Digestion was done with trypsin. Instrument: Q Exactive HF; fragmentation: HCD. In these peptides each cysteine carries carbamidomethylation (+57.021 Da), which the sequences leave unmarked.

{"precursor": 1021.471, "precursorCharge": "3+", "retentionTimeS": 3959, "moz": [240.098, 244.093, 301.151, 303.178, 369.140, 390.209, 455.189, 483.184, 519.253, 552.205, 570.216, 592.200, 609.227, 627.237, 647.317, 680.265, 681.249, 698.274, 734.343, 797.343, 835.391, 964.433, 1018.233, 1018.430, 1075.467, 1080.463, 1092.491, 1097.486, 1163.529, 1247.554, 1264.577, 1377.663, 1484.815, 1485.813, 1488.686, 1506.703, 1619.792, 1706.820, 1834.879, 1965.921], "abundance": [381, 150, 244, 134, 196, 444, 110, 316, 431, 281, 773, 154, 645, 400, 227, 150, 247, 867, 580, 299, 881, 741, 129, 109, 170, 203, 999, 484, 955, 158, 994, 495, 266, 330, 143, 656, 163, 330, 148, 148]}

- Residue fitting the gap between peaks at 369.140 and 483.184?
  Gap 114.044: asparagine (N), residue mass 114.043.

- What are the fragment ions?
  {"y2": 303.18, "y3": 390.21, "y4": 519.25, "y5": 647.32, "y6": 734.34, "y7": 835.39, "y8": 964.43, "y9": 1092.49, "y10": 1163.53, "y11": 1264.58, "y12": 1377.66, "y13": 1506.70, "y14": 1619.79, "y15": 1706.82, "y16": 1834.88, "y17": 1965.92, "b2": 240.10, "b3": 369.14, "b4": 483.18, "b5": 570.22, "b6": 627.24, "b7": 698.27, "b8": 797.34, "b11": 1097.49, "y9-NH3": 1075.47, "y11-NH3": 1247.55, "y13-H2O": 1488.69, "b5-H2O": 552.21, "b6-H2O": 609.23, "b7-H2O": 680.27, "b7-NH3": 681.25, "b11-NH3": 1080.46, "a4": 455.19, "internal EN": 244.09, "internal VSN": 301.15}

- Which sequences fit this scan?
  [Gln->pyro-Glu]-QQENSGAVSNVMQSIELTAQETSQESQR 99%

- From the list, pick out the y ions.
  y2, y3, y4, y5, y6, y7, y8, y9, y10, y11, y12, y13, y14, y15, y16 and y17.

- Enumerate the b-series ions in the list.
  b2, b3, b4, b5, b6, b7, b8 and b11.

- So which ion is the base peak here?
  m/z 1092.491, ion y9, the last 9 residues (QETSQESQR), charge 1+.